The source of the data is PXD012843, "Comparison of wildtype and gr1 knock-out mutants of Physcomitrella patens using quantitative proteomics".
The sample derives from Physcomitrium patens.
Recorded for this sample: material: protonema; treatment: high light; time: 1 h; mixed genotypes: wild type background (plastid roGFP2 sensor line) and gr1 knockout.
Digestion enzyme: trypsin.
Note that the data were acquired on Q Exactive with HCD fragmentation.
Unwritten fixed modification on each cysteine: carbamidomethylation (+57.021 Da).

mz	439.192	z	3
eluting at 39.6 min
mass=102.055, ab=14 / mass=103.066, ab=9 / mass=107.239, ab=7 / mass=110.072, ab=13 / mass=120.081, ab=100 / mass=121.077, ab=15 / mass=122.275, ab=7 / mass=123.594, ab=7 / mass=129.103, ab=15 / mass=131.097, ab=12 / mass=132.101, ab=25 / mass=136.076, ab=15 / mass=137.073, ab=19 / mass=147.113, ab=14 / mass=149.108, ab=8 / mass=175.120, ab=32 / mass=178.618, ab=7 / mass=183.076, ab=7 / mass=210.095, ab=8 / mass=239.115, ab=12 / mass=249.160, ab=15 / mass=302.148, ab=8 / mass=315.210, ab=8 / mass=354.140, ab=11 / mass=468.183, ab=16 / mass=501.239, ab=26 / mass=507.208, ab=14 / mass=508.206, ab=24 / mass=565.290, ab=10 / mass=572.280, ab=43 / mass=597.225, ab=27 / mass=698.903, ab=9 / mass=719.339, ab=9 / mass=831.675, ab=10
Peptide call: THDNEFANRPD (high, 99%)
Protein: Cytochrome P450 (LOC112293799, A0A2K1J9I0) | Protein's organism: Physcomitrium patens | Order not fixed by the main ion series: T1-H2, N8-D11
Annotated peaks:
* 501.239 = y4
* 572.280 = y5
* 719.339 = y6
* 239.115 = b2
* 354.140 = b3
* 468.183 = b4
* 597.225 = b5
* 102.055 = immonium E
* 110.072 = immonium H
* 120.081 = immonium F